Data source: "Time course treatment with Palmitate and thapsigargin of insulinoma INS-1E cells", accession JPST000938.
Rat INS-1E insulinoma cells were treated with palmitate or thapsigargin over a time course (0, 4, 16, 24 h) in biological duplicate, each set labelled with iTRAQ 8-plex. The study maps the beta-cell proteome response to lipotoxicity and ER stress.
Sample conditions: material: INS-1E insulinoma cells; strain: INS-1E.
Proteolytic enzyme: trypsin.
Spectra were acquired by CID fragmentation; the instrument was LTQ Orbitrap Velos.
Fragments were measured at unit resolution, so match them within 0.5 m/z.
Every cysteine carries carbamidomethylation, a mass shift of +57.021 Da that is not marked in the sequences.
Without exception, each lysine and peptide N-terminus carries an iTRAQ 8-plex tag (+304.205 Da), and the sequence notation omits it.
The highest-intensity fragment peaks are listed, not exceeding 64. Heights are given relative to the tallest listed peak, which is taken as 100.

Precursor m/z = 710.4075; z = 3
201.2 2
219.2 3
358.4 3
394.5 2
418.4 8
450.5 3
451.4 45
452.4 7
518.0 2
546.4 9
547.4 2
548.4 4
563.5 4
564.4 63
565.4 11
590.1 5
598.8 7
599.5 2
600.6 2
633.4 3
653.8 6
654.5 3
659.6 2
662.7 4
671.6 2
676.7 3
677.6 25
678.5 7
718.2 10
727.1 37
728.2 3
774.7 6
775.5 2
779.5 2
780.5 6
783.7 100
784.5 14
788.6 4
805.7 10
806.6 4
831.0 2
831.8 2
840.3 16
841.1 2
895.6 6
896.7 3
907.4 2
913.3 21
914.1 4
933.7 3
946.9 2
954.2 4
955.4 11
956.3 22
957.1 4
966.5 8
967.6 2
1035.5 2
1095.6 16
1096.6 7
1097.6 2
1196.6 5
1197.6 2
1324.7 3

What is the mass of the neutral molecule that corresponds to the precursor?
2128.201 Da [(m/z − 1.00728) × 3].

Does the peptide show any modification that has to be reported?
Negative.

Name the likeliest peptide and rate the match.
1) IQSFDAETQQLLK, 0.99

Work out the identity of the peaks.
418.4 b1
451.4 y1
452.4 y1 isotope
518.0 y6^2
546.4 b2
547.4 b2 isotope
548.4 b7^2
564.4 y2
565.4 y2 isotope
633.4 b3
659.6 y3-H2O
677.6 y3
678.5 y3 isotope
718.2 b10-H2O^2
727.1 b10^2
780.5 b4
783.7 b11^2
788.6 y4-NH3
805.7 y4
806.6 y4 isotope
840.3 b12^2
895.6 b5
896.7 b5 isotope
933.7 y5
966.5 b6
967.6 b6 isotope
1095.6 b7
1096.6 b7 isotope
1196.6 b8
1197.6 b8 isotope
1324.7 b9

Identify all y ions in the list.
y1, y2, y3, y4, y5 and y6.